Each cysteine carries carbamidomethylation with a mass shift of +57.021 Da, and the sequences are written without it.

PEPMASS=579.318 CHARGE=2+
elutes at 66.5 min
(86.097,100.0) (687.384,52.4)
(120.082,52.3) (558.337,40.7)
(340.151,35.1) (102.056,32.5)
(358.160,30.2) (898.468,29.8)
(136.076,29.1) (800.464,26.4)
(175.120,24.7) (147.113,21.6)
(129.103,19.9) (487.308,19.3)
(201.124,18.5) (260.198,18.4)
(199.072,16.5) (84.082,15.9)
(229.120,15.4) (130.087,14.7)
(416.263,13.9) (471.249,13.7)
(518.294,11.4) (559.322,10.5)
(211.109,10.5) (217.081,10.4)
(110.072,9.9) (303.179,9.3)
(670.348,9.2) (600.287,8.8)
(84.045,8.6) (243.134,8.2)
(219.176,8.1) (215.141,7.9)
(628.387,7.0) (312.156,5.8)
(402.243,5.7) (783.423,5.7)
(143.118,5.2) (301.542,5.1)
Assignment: [Formyl]-LSELEAALQR 90%
Modifications: formylation on the N-terminus
Formula: C49H84N14O18
Calculated monoisotopic mass: 1156.6088 Da
Intensity explained: 63%
Backbone bonds with an ion: 7 of 9
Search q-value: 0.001
Source protein: Keratin, type II cytoskeletal 8 (KRT8, P05787)
Location: 353-362
Species: Homo sapiens
Precursor neutral mass: 1156.621 Da
Annotation:
- 84.05: imm(E-H2O)
- 86.10: imm(L/I)
- 102.06: imm(E)
- 175.12: y1
- 199.07: SE-H2O internal
- 201.12: a2
- 211.11: b2-H2O
- 215.14: EL-CO internal
- 217.08: SE internal
- 229.12: b2
- 243.13: EL internal
- 303.18: y2
- 340.15: b3-H2O
- 358.16: b3
- 416.26: y3
- 471.25: b4
- 558.34: y5
- 600.29: b5
- 670.35: y6-NH3
- 687.38: y6
- 800.46: y7

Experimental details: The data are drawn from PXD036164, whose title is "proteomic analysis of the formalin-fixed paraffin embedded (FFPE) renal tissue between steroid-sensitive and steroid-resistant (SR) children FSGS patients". The sample was taken from Homo sapiens. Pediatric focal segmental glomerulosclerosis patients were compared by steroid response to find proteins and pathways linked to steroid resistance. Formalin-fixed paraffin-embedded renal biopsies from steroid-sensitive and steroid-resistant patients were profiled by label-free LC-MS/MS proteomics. Recorded for this sample: material: kidney biopsy, formalin-fixed paraffin-embedded; clinical group: focal segmental glomerulosclerosis (children). Proteolytic enzyme: trypsin. Instrument used: Q Exactive HF. Fragmentation used: HCD.